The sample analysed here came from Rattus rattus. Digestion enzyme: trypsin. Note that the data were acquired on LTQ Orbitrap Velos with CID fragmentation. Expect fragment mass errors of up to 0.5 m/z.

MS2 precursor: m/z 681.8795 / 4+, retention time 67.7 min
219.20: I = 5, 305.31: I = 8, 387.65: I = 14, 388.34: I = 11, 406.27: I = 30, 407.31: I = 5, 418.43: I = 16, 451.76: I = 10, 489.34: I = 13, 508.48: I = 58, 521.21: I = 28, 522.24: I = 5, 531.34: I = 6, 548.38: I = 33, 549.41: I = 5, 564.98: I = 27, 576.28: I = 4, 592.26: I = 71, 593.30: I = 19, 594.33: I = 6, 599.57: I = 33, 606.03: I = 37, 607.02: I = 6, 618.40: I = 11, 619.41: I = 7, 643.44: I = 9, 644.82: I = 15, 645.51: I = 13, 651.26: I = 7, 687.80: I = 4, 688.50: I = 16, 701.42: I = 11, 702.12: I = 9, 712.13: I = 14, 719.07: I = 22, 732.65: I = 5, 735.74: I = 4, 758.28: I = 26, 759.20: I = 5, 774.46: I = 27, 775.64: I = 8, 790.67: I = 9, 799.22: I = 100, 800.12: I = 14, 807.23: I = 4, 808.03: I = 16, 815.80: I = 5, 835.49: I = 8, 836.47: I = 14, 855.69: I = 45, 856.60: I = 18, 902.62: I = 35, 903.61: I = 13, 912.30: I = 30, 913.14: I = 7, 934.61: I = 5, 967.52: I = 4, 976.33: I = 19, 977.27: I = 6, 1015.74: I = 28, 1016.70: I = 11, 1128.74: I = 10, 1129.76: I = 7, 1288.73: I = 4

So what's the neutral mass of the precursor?
Neutral mass = 4 × (m/z − 1.00728) = 2723.489 Da.

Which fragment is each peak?
y3+ +AC[+57.0215]R (406.27) | y4+ +D (521.21) | y5+ +A (592.26) | y7++ +K[+304.2054]A (548.38) | y8++ +D (606.03) | y10++ +LI (719.07) | y11++ +C[+57.0215] (799.22) | y12++ +L (855.69) | y13++ +L (912.30) | y14++ +Q (976.33) | y14+++ (651.26) | b1+ +[+304.2054]-L (418.43) | b2+ +A (489.34) | b3+ +E (618.40) | b5+ +GV (774.46) | b6+ +Q (902.62) | b7+ +L (1015.74) | b7++ (508.48) | b8+ +L (1128.74) | b9+ +C[+57.0215] (1288.73) | b9++ (644.82) | b10++ +L (701.42) | b11++ +I (758.28) | b12++ +D (815.80) | b8++ or y12-H2O+++ (564.98) | y3+ M+1 (407.31) | y4+ M+1 (522.24) | y5+ M+1 (593.30) | b5+ M+1 (775.64) | b6+ M+1 (903.61) | b7+ M+1 (1016.70) | b8+ M+1 (1129.76)

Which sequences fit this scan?
[+304.2054]-LAEGVQLLC[+57.0215]LIDK[+304.2054]AADAC[+57.0215]R [firm, 99%]

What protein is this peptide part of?
WD repeat domain 11 (Wdr11, A0A8I6ACB1, Rattus norvegicus), residues 1063 to 1081 (shared; other genes: 1).

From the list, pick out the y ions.
y3, y4, y5, y7, y8, y10, y11, y12, y13 and y14.

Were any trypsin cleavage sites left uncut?
1 skipped, after K13.